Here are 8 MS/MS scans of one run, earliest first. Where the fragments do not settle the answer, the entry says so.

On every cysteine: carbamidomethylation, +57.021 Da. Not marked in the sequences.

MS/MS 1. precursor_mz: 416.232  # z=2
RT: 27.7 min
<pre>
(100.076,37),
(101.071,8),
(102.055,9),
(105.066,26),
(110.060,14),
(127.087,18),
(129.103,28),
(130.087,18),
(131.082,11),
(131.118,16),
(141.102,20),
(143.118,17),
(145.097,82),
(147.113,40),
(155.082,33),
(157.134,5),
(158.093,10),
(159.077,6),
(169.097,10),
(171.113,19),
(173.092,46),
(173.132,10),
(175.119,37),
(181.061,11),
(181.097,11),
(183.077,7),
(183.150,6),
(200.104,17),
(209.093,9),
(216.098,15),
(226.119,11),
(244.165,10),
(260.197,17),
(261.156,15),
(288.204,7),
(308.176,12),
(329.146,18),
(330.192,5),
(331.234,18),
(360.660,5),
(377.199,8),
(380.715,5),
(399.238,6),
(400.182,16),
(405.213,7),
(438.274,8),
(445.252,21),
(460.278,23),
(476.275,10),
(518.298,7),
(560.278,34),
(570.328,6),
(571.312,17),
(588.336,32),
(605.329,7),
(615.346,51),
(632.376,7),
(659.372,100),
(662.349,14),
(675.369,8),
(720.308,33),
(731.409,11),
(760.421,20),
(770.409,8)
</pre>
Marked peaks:
101.071,immonium Q
102.055,immonium E
129.103,y1-H2O
130.087,y1-NH3
145.097,a2
147.113,y1
155.082,b2-H2O
173.092,b2
200.104,int AQ
226.119,b3-H2O
260.197,y2
329.146,int AQE
330.192,y6++
331.234,y3
380.715,y7++
400.182,int AQEA
460.278,y4
570.328,y5-H2O
571.312,y5-NH3
588.336,y5
659.372,y6
760.421,y7
Leading candidate: ATAQEALK (99%)

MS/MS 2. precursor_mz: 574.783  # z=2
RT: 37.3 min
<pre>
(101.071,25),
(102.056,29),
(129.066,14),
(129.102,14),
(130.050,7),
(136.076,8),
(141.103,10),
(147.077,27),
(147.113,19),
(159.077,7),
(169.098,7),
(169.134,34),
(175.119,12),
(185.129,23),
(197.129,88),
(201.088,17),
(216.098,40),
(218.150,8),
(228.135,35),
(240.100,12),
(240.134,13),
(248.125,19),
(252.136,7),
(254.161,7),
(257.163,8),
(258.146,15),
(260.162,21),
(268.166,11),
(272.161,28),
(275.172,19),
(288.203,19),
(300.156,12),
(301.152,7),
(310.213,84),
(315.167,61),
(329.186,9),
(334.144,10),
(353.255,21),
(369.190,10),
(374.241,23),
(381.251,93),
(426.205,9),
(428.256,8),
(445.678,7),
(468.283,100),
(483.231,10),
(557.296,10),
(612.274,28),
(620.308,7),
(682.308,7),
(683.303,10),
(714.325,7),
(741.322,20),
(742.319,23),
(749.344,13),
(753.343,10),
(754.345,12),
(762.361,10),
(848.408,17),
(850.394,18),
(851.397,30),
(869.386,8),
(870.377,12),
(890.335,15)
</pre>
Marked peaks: none
Leading candidate: unidentified
Some peaks fit a peptide that may have been co-isolated: RPDNEEQPAADDYAK (3+), giving y1 147.113, y2 218.150, b2 254.161, b3 369.190, b4 483.231, b5 612.274, y6 682.308, b6 741.322, y7 753.343, y8 850.394

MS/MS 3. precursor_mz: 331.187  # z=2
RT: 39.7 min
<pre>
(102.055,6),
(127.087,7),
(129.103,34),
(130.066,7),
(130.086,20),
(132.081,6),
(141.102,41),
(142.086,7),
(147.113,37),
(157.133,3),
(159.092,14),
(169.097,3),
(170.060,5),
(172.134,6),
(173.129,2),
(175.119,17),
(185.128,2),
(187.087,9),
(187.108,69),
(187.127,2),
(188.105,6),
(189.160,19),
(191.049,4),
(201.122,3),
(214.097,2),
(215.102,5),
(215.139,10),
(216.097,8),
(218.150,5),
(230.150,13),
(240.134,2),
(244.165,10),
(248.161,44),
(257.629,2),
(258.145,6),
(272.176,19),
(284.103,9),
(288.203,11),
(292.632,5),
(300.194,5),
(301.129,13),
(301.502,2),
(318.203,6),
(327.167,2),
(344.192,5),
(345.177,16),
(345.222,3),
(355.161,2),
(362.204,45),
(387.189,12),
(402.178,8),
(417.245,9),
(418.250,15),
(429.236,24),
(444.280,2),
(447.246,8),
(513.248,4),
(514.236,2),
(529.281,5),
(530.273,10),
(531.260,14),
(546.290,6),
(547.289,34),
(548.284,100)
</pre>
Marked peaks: none
Leading candidate: no reliable match

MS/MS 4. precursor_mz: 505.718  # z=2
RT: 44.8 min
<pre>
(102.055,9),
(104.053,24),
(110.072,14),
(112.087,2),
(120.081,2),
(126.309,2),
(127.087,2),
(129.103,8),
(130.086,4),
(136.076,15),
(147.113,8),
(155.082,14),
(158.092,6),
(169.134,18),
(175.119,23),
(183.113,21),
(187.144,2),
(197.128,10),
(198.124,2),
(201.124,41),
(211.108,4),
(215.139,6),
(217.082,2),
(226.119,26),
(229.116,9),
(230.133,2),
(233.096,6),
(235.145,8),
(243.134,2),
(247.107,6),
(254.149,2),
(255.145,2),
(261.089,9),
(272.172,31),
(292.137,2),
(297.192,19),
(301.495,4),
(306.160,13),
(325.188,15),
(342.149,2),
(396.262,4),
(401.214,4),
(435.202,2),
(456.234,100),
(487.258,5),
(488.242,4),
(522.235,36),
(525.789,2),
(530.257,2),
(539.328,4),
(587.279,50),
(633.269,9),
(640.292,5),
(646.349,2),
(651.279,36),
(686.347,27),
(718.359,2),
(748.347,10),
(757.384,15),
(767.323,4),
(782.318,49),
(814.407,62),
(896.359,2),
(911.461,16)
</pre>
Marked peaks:
102.055,a1
104.053,immonium M
112.087,immonium R-NH3
158.092,y1-NH3
175.119,y1
201.124,a2
211.108,b2-H2O
229.116,b2
306.160,y2
342.149,b3-H2O
435.202,y3
522.235,y4
633.269,y5-H2O
651.279,y5
782.318,y6
Leading candidate: EVMESEMR (95%)
Another precursor seems to contribute: VPGAVGEEPR (2+), giving b2 197.128, b3 254.149, y2 272.172, b4 325.188, y3 401.214, y4 530.257, y5 587.279, y6 686.347, y7 757.384, y8 814.407, y9 911.461

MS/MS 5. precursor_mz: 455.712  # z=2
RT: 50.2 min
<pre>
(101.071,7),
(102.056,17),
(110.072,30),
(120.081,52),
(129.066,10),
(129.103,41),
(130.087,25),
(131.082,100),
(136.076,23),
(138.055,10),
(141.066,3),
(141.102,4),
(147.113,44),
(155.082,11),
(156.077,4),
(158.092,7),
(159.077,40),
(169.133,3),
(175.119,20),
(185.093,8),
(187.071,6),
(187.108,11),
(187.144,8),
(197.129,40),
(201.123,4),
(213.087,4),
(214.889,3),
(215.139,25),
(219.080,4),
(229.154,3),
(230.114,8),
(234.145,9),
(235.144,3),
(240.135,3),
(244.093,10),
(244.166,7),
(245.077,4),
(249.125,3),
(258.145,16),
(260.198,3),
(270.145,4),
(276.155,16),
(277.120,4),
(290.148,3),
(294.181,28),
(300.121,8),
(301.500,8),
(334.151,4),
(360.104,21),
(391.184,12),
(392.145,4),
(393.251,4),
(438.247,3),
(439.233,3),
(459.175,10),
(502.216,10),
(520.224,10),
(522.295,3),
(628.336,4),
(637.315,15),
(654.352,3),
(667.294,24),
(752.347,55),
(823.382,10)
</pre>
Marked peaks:
102.056,immonium E
120.081,immonium F
129.103,y1-H2O
130.087,y1-NH3
131.082,a2
141.066,b2-H2O
147.113,y1
159.077,b2
187.071,int AD
245.077,int DE
294.181,y2
360.104,int DDE
393.251,y3
459.175,int DDEV
522.295,y4
637.315,y5
752.347,y6
823.382,y7
Leading candidate: SADDEVFK (98%)

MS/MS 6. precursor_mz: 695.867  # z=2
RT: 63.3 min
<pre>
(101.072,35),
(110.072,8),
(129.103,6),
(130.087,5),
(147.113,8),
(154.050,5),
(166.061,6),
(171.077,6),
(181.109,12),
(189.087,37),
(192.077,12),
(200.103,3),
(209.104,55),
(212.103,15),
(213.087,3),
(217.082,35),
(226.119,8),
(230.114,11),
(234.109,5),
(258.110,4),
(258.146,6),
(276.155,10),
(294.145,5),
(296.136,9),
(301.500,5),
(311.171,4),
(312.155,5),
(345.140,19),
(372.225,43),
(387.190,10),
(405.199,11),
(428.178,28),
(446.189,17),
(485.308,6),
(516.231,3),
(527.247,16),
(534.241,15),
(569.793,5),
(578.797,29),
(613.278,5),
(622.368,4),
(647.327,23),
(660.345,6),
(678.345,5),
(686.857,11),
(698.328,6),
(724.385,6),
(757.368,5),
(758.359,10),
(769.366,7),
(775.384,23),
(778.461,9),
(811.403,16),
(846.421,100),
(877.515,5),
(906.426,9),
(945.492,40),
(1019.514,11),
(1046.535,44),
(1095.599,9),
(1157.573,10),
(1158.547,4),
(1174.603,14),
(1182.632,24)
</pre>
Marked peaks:
101.072,immonium Q
110.072,immonium H
129.103,y1-H2O
130.087,y1-NH3
147.113,y1
181.109,a2
209.104,b2
258.146,y2-NH3
296.136,b3
372.225,y3
485.308,y4
613.278,b6
622.368,y5
660.345,y12++
686.857,prec-H2O++
769.366,b8
778.461,y7
906.426,b9
1019.514,b10
1095.599,y10
1182.632,y11
Leading candidate: AHSSMVGVHLPQK (99%)

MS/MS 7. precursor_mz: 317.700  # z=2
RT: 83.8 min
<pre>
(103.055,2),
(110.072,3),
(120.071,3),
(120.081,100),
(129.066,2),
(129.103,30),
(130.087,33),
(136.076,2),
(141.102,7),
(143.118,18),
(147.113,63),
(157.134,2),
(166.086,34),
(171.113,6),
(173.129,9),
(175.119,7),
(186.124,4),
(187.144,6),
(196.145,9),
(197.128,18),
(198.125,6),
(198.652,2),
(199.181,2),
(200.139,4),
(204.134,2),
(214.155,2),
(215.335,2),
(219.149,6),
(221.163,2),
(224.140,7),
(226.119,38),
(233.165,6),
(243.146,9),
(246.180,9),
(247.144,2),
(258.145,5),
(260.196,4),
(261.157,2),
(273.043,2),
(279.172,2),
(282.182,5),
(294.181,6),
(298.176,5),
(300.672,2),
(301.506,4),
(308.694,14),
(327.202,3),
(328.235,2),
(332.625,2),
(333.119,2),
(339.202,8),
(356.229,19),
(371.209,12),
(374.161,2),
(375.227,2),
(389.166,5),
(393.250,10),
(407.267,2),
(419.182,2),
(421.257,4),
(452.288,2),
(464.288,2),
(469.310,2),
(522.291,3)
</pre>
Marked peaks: none
Leading candidate: no reliable match

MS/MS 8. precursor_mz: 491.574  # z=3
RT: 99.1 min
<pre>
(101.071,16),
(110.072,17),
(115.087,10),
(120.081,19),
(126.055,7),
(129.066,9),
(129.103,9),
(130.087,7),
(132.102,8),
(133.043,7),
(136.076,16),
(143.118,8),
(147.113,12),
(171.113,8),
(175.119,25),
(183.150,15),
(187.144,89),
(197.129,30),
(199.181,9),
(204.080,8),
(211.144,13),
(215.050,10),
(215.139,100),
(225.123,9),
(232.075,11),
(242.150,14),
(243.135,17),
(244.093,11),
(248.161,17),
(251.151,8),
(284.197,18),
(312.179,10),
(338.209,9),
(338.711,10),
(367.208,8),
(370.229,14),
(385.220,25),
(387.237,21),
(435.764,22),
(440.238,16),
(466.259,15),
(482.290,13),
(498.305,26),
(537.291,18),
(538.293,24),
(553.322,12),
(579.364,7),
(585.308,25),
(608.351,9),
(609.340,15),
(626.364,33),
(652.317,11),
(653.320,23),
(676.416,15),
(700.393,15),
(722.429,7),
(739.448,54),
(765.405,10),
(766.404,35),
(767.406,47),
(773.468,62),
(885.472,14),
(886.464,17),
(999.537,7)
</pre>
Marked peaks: none
Leading candidate: unassigned

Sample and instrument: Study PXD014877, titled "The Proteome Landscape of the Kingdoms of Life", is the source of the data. Experimental condition: organism: Gallus gallus; fraction: high-pH fraction 7. Digestion was done with trypsin. The instrument in this experiment was Q Exactive; ions were fragmented by HCD.